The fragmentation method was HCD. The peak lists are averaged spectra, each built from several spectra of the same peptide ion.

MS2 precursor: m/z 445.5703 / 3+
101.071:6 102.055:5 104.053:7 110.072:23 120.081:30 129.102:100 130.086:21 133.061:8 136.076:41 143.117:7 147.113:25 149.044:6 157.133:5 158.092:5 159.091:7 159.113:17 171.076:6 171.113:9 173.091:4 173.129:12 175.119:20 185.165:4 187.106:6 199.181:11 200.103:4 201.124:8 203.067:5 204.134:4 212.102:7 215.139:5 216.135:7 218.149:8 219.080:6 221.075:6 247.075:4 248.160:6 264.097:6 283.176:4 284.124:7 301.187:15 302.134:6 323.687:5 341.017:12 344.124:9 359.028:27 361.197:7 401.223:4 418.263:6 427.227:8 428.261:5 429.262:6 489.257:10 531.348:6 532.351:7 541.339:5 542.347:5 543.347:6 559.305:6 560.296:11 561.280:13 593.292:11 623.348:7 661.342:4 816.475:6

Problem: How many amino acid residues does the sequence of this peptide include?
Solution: It has 11 residues.

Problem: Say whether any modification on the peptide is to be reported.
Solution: No, none.

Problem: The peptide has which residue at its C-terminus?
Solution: Arginine, R.

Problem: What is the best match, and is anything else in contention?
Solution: AFRGELTAQWR [99%]

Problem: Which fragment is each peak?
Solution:
y1	175.119
y2	361.197
y3	489.257
y4	560.296
y5	661.342
b5	561.280
y1-NH3	158.092
imm(Q)	101.071
imm(E)	102.055
imm(F)	120.081
imm(W)	159.091

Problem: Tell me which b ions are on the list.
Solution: b5.

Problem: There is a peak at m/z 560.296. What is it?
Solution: m/z 560.296 = y4; the last 4 residues (AQWR), charge 1+.

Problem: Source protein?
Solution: Type I restriction enzyme EcoKI specificity subunit (hsdS, P05719), residues 417 to 427.